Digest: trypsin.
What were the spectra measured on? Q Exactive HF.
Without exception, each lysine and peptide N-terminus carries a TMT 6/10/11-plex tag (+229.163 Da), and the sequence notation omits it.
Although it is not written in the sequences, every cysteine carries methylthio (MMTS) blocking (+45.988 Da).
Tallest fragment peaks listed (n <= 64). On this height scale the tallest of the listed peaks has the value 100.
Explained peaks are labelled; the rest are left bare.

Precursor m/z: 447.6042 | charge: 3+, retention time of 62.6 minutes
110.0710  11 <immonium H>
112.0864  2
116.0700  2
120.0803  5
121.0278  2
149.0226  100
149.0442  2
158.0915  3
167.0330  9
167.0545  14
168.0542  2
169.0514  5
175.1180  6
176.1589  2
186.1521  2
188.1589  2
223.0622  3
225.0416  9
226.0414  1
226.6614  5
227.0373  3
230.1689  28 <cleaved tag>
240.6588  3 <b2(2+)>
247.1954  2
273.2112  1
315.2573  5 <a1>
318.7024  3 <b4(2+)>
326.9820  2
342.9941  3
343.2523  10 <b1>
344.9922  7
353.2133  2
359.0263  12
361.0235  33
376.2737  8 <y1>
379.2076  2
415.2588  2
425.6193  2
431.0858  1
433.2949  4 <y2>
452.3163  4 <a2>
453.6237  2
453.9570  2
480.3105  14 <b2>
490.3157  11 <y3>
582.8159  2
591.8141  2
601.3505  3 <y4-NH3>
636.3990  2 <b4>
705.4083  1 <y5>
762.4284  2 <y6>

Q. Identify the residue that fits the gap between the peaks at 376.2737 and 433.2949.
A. The gap comes to 57.0212. The residue that fits is glycine (G), residue mass 57.0215.

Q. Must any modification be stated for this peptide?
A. No reportable modification.

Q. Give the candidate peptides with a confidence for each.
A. LHVGSQGGK [very strong]